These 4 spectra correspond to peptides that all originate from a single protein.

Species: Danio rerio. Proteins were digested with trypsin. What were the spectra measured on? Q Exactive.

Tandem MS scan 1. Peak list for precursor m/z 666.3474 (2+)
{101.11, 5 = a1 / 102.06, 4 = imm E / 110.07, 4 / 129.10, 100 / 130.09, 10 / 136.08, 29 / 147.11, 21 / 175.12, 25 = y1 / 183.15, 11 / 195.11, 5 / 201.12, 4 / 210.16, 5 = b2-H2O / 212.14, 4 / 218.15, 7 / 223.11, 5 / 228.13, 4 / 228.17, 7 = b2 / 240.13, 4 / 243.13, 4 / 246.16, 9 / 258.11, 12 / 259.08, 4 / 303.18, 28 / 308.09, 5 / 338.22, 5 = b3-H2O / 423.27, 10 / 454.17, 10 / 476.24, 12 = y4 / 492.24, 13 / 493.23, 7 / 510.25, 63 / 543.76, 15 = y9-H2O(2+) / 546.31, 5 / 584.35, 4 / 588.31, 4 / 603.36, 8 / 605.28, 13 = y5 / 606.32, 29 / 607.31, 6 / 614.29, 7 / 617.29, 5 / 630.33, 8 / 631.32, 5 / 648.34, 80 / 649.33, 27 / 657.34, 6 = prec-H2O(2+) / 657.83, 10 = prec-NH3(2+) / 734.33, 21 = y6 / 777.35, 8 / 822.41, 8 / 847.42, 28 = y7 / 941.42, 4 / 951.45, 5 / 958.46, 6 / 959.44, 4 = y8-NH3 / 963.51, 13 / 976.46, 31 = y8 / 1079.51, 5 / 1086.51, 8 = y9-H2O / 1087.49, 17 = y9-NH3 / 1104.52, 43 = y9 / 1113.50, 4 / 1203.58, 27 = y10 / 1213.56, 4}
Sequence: KVQELEETAER [99%]

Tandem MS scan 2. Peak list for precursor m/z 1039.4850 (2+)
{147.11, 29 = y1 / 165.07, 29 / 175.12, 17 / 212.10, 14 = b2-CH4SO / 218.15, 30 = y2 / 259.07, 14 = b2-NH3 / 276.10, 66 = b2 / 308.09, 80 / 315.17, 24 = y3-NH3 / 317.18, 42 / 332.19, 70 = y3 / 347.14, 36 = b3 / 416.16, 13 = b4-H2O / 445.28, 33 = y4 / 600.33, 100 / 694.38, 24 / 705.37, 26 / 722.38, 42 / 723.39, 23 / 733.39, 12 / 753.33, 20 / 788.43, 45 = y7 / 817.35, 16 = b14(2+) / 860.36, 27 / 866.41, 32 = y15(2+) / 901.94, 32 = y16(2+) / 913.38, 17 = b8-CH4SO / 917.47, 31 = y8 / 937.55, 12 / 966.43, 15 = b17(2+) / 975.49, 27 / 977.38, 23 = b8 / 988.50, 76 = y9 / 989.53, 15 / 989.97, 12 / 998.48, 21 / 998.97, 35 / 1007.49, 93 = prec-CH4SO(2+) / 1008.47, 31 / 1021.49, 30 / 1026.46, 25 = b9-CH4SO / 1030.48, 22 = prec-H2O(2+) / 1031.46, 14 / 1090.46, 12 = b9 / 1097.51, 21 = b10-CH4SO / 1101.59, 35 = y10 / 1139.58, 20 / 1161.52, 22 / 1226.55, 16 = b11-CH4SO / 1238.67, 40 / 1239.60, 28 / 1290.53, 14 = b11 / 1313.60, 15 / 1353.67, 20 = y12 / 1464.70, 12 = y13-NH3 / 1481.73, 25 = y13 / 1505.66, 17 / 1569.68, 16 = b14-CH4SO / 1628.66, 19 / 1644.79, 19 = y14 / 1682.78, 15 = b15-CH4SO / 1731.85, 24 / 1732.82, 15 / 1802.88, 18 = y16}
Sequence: M(ox)QASYQDHLAESQQLNAK [99%]

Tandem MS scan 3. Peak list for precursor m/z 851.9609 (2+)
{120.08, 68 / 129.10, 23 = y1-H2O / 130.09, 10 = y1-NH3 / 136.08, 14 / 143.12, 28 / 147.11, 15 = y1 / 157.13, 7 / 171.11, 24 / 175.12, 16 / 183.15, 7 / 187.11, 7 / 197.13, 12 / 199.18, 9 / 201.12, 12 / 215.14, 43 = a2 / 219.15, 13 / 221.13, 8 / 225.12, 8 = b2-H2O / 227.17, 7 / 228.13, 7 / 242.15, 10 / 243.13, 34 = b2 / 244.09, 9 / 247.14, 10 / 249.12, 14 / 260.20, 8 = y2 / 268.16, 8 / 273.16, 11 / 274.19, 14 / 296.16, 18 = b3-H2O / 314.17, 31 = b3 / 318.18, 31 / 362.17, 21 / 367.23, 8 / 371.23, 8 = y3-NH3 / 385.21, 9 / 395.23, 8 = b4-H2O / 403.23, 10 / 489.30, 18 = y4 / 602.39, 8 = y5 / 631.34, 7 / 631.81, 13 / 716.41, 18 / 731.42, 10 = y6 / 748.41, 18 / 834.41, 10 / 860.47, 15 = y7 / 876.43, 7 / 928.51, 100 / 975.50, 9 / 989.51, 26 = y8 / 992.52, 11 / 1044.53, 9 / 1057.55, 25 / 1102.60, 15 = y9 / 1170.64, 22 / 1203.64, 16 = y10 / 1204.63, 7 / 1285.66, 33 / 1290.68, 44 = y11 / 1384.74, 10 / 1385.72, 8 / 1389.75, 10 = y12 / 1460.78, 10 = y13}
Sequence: EIAVSTLEEELTQLK [99%]
Probable co-eluting peptide: AVFVDLEPTVIDEVR, charge 2, m/z 851.46; its peaks: b2 171.11, y1 175.12, y2 274.19, b3 318.18, y3 403.23, y5 631.34, y8 928.51, y9 1057.55, y10 1170.64, y11 1285.66, y12 1384.74

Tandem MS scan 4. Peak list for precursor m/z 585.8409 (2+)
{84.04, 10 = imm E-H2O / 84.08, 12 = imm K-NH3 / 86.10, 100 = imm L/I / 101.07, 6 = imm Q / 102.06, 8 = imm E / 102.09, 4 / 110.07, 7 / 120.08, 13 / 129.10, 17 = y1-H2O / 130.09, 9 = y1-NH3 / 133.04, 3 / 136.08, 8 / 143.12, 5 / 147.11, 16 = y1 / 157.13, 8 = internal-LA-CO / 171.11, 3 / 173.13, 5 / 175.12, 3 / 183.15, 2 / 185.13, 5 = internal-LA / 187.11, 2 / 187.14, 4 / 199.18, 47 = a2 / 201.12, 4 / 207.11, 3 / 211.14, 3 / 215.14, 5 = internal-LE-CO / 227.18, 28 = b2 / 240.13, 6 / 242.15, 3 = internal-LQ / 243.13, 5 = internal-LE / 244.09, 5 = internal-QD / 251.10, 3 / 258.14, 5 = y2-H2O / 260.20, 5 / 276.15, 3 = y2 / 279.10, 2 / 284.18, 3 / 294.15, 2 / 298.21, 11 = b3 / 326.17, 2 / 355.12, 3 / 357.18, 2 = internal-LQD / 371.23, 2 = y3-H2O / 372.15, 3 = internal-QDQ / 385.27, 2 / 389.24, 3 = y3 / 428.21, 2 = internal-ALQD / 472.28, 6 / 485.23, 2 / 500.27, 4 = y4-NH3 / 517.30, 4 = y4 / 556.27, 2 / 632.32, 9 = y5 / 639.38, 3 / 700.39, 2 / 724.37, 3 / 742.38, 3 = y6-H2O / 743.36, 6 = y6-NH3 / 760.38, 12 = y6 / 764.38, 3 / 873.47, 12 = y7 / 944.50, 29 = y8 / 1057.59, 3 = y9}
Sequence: LLALQDQLEK [99%]

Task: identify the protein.
Ribosome-binding protein 1a (rrbp1a, B8A4D7).

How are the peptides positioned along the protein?
MQASYQDHLAESQQLNAK (621-638), LLALQDQLEK (639-648), EIAVSTLEEELTQLK (838-852), KVQELEETAER (1109-1119).

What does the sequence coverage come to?
In residues: 54 of 1336, or 4%.